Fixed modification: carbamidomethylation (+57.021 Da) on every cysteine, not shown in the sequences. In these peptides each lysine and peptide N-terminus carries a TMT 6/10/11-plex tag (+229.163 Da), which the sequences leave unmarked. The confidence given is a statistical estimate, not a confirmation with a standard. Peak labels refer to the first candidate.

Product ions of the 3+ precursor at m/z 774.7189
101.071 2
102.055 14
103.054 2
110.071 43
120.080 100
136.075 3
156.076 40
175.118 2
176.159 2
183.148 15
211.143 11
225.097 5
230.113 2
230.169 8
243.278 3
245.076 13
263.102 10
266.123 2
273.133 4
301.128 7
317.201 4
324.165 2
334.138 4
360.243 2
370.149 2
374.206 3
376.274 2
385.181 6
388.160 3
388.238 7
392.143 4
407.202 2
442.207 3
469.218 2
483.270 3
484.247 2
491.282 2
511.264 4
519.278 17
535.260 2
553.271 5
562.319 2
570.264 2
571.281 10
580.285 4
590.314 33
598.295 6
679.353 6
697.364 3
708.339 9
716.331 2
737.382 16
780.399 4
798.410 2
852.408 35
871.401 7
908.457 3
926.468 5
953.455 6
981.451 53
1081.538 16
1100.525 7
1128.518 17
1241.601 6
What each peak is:
- y1 +H, 156.076
- y3 +TQ, 385.181
- y4 +V, 484.247
- y5 +S, 571.281
- y6 +H, 708.339
- y7 +Y, 871.401
- y9 +PI, 1081.538
- b1 +S, 317.201
- b2 +A, 388.238
- b3 +M, 519.278
- b4 +A, 590.314
- b5 +F, 737.382
- b6 +D, 852.408
- b7 +E, 981.451
- b8 +F, 1128.518
- b9 +L, 1241.601
- y2-H2O, 266.123
- y5-H2O, 553.271
- a2, 360.243
- a3, 491.282
- a4, 562.319
- a7, 953.455
- a8, 1100.525
- internal LP-CO, 183.148
- internal LP, 211.143
- internal HS, 225.097
- internal TQ, 230.113
- internal DE, 245.076
- internal FD, 263.102
- internal YH-CO, 273.133
- internal YH, 301.128
- internal HSV, 324.165
- internal AFD, 334.138
- internal YHS-H2O, 370.149
- internal PIY, 374.206
- internal YHS, 388.160
- internal FDE, 392.143
- internal PIYH, 511.264
- internal PIYHS, 598.295
- internal PIYHSV, 697.364
- imm Q, 101.071
- imm E, 102.055
- imm H, 110.071
- imm F, 120.080
- imm Y, 136.075
- cleaved tag, 230.169
Candidate: SAMAFDEFLPIYHSVTQH (near certain, 99%)
Elemental formula: C104[13C]4H157N24[15N]O30S
Monoisotopic mass: 2321.1353 Da
Explained intensity: 92%
Backbone bonds with an ion: 15 of 17
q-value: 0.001
Taxon: Nematostella vectensis

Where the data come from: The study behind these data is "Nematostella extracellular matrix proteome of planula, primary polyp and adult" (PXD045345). The specimen is from Nematostella vectensis. Sample conditions: material: decellularized mesoglea (extracellular matrix). enzyme=trypsin. The peptides were measured on Q Exactive.